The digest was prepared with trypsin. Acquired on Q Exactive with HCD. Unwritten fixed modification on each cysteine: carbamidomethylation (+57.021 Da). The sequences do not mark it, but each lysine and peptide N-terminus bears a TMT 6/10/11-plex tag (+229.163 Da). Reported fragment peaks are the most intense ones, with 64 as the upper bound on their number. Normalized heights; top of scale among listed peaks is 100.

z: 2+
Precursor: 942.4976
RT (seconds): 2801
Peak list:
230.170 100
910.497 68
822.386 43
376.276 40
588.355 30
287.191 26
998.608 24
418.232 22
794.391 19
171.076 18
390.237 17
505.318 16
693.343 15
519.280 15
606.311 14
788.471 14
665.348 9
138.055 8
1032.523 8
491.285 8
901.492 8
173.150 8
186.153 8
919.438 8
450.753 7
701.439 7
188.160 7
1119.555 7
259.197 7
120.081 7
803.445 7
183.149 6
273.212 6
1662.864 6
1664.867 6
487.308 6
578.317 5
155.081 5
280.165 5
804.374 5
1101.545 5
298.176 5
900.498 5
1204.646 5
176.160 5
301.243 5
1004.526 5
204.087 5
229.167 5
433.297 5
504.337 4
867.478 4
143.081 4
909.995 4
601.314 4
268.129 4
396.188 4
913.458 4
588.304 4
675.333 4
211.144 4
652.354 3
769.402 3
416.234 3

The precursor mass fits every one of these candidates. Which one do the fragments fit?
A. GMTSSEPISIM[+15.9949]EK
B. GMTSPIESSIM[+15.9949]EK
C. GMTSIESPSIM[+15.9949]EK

GMTSSEPISIM[+15.9949]EK (A). How many b and y ions does each candidate match? 12 for A, 9 for B and 9 for C.

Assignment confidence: 99%
Peak assignments: 230.170 is intact tag, 259.197 is a1, 280.165 is internal PIS-H2O, 287.191 is b1, 298.176 is internal PIS, 376.276 is y1, 390.237 is a2, 418.232 is b2, 487.308 is y2-H2O, 491.285 is a3, 505.318 is y2, 519.280 is b3, 578.317 is a4, 588.304 is b4-H2O, 588.355 is y3-CH4SO, 606.311 is b4, 652.354 is y3, 665.348 is a5, 675.333 is b5-H2O, 693.343 is b5, 701.439 is y4-CH4SO, 788.471 is y5-CH4SO, 794.391 is a6, 804.374 is b6-H2O, 822.386 is b6, 910.497 is parent-CH4SO^2+, 919.438 is b7, 998.608 is y7-CH4SO, 1004.526 is a8, 1032.523 is b8, 1101.545 is b9-H2O, 1119.555 is b9